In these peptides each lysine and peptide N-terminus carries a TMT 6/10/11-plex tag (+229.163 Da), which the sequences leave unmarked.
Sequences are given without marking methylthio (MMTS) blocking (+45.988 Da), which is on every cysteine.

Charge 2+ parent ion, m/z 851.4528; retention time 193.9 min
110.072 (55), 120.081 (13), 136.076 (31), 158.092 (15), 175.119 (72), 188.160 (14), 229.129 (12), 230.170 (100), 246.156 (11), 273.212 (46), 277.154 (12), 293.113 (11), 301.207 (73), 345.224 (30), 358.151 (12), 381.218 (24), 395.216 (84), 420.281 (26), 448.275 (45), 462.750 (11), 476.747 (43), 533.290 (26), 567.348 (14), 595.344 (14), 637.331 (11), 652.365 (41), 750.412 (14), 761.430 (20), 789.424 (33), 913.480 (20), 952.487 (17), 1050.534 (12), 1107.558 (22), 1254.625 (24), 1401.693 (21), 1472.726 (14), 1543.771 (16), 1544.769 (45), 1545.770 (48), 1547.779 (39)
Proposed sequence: AFFGHYLYEVAR
Est. probability: 0.99
Close rivals: none
Modifications: only the fixed ones
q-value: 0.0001
Organism: Oryctolagus cuniculus
Identified fragments: 230.170 -> cleaved tag, 301.207 -> b1, 175.119 -> y1, 110.072 -> Imm-H, 273.212 -> a1, 448.275 -> b2, 476.747 -> b6^2, 652.365 -> b4, 789.424 -> b5, 136.076 -> Imm-Y, 345.224 -> y3, 533.290 -> b7^2, 420.281 -> a2, 1254.625 -> y10, 1107.558 -> y9, 1401.693 -> y11, 761.430 -> a5, 913.480 -> y7, 952.487 -> b6, 158.092 -> y1-NH3, 595.344 -> b3, 750.412 -> y6, 567.348 -> a3, 120.081 -> Imm-F, 1050.534 -> y8, 277.154 -> internal YL, 358.151 -> internal GHY, 229.129 -> y2-NH3, 637.331 -> y5, 246.156 -> y2, 293.113 -> internal YE

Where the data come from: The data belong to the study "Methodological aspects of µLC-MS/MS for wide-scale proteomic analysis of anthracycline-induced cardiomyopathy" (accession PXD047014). The sample was prepared from Oryctolagus cuniculus. Sample details: strain: New Zealand White; material: left ventricular myocardium; tmt channels: daunorubicin-treated and saline control, 3 animals each. Protease: trypsin. The fragmentation method was HCD, and the measurements were made on Q Exactive.